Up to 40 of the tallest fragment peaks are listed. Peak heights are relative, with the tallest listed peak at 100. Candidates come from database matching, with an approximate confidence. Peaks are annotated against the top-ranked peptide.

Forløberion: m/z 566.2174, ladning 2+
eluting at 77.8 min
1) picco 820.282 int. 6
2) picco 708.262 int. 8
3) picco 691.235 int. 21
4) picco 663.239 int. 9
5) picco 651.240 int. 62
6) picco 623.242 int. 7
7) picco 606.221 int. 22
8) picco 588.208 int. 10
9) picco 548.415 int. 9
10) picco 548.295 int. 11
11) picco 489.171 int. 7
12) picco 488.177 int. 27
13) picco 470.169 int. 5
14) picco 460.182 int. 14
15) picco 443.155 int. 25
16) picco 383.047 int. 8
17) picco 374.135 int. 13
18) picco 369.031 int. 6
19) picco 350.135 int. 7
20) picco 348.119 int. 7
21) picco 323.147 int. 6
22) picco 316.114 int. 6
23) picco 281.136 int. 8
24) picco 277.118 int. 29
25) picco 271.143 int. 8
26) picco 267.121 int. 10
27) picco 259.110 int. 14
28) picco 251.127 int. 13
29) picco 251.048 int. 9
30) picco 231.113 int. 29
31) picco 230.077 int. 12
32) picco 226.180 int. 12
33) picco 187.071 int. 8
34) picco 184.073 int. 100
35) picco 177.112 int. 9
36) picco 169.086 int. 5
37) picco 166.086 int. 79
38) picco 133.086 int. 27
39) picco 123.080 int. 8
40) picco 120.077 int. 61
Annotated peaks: [(166.086, "y1 +F"), (259.110, "b2 +[Gln->pyro-Glu]-QF"), (374.135, "b3 +D"), (488.177, "b4 +N"), (651.240, "b5 +Y"), (708.262, "b6 +G"), (277.118, "y2-18"), (470.169, "b4-18"), (691.235, "b6-17"), (820.282, "b7-17"), (231.113, "a2"), (460.182, "a4"), (623.242, "a5"), (316.114, "int GEE"), (350.135, "int YGE")]
Likeliest peptide: [Gln->pyro-Glu]-QFDNYGEEF
Confidence in the match: 99%
Other possibilities: n/a
Chemical formula: C52H62N10O19 | Calculated monoisotopic mass: 1130.4193 Da | Mass error: +0.9 ppm | Intensity explained: 44% | Bonds covered: 6 of 8 | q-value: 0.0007 | Species: Homo sapiens | Order not fixed by the main ion series: Q1-F2

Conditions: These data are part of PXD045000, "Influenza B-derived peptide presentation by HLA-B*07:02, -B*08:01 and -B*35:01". The sample derives from Homo sapiens. Conditions of this sample: strain: C1R.B*07:02; material: B-lymphoblastoid cells; genotype: transfected with HLA-B*07:02; treatment: uninfected; extract: HLA class I peptides immunopurified with W6/32 antibody; fraction: pool 7. No protease digestion was performed before the peptides were measured. The mass spectrometer was Q Exactive.